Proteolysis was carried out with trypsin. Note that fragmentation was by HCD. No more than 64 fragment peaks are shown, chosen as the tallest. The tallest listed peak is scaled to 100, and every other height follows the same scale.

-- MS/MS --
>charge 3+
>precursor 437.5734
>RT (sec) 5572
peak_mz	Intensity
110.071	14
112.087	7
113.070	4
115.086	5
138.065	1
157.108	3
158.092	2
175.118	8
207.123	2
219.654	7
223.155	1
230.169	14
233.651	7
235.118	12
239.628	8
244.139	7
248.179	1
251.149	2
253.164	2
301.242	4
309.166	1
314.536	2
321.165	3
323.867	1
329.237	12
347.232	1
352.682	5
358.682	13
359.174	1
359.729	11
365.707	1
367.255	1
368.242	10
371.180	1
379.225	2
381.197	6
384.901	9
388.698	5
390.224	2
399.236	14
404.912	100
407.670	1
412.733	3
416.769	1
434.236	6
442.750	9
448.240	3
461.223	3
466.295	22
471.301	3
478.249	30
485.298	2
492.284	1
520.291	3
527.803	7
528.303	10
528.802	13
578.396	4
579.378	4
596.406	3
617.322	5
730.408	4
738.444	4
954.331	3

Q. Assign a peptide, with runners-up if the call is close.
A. (+229.16)-VHLRPHS(+79.97)R - 99%

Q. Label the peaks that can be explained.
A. {"404.912": "precursor-H3PO4^3", "478.249": "y4-H3PO4", "466.295": "b2", "110.071": "H immonium", "230.169": "tag ion", "235.118": "int PH", "329.237": "b1", "359.729": "b4-NH3^2", "368.242": "b4^2", "442.750": "y7-H3PO4^2", "175.118": "y1", "239.628": "y4-H3PO4^2", "244.139": "y2-H3PO4", "112.087": "R-NH3 immonium", "233.651": "b2^2", "381.197": "y3-H3PO4", "579.378": "b3", "301.242": "a1", "157.108": "y1-H2O", "207.123": "int PH-CO", "485.298": "b6^2", "251.149": "int HL", "158.092": "y1-NH3", "223.155": "int HL-CO", "416.769": "b5^2"}

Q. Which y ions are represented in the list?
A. y1.

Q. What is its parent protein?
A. Uncharacterized protein (CHLRE_07g350350v5, A8IU61), residues 1274 to 1281.

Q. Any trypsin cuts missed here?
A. It has none.